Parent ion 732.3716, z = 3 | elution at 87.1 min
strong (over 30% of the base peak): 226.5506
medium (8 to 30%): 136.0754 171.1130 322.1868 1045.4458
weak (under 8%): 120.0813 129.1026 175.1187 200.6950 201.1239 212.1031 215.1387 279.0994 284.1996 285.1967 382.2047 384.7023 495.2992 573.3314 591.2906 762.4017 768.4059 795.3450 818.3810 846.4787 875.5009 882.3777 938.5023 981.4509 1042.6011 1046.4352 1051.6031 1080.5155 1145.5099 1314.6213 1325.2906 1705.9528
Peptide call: VAIIC[+57.0215]PNIGIVYSGM[+15.9949]GPDFR (0.99)
Modifications: carbamidomethylation on C5 and oxidation on M15 | Mass error: +0.7 ppm | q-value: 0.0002 | From protein: Proteasome subunit alpha type (FOMPIDRAFT_1025584, S8F268) | Observed mass: 2194.093 Da | Residues whose order the peaks leave open: V1-A2, I4-N7, G14-M15, G16-D18
Peaks accounted for: imm(Y) at 136.0754; y2 at 322.1868; y9 at 1045.4458; b2 at 171.1130; y8 at 882.3777; y8-CH4SO at 818.3810; y5 at 591.2906; imm(F) at 120.0813; b7 at 768.4059; y7 at 795.3450; b3 at 284.1996; y10-CH4SO at 1080.5155; b10 at 1051.6031; y1 at 175.1187; y12 at 1314.6213; b9 at 938.5023

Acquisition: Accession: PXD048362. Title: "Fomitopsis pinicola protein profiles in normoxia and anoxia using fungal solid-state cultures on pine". Taxonomy: Fomitopsis pinicola. Cleaved with trypsin. For these measurements the instrument was Orbitrap Exploris 480.